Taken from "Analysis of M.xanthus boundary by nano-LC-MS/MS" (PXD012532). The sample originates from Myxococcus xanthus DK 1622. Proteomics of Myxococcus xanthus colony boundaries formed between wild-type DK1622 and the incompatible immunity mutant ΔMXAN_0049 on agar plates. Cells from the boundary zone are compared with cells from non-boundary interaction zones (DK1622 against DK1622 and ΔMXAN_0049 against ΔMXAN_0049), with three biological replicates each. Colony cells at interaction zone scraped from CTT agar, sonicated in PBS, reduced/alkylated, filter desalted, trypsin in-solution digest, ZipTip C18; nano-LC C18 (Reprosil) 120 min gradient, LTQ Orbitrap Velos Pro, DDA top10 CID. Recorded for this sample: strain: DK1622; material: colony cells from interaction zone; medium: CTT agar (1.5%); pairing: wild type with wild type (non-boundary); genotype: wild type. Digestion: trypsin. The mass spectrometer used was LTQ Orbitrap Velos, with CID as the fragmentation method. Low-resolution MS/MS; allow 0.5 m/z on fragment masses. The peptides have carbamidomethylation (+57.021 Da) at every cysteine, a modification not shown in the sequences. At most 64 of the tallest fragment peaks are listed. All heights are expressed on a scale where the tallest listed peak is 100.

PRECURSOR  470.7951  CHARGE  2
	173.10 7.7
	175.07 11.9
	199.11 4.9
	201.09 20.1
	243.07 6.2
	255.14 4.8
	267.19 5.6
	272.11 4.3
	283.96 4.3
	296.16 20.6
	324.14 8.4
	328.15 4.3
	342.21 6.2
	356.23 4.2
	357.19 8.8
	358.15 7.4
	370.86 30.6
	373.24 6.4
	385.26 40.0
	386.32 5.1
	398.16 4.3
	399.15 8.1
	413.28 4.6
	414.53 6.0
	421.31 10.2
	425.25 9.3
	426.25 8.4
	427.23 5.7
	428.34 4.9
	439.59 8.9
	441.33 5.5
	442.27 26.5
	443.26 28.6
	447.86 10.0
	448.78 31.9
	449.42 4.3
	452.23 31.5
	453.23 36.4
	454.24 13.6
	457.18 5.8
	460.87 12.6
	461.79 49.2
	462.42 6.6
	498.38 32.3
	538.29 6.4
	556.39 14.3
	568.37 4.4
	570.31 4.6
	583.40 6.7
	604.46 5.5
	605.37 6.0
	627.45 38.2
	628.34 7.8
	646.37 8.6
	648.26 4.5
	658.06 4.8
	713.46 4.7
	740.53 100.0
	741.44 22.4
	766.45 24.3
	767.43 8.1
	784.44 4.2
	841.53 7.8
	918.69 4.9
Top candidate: VTLELPLR [0.99]
Modified residues: none
Molecular formula: C43H77N11O12
Monoisotopic mass: 939.5753 Da
Bonds covered: 6 of 7
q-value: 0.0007
Protein match: histidine kinase (MXAN_6223, Q1CZ19)
Residues: 412-419
Ion assignments: y6 at 740.53; p-H2O++ at 461.79; y3 at 385.26; y5 at 627.45; y4 at 498.38; y6++ at 370.86; b4 at 443.26; b7 at 766.45; y6 isotope at 741.44; b3-H2O at 296.16; b2 at 201.09; b5 at 556.39; y1 at 175.07; y7++ at 421.31; b4-H2O at 425.25; b7 isotope at 767.43; y7 at 841.53; y5 isotope at 628.34; a2 at 173.10; b5-H2O at 538.29; y3 isotope at 386.32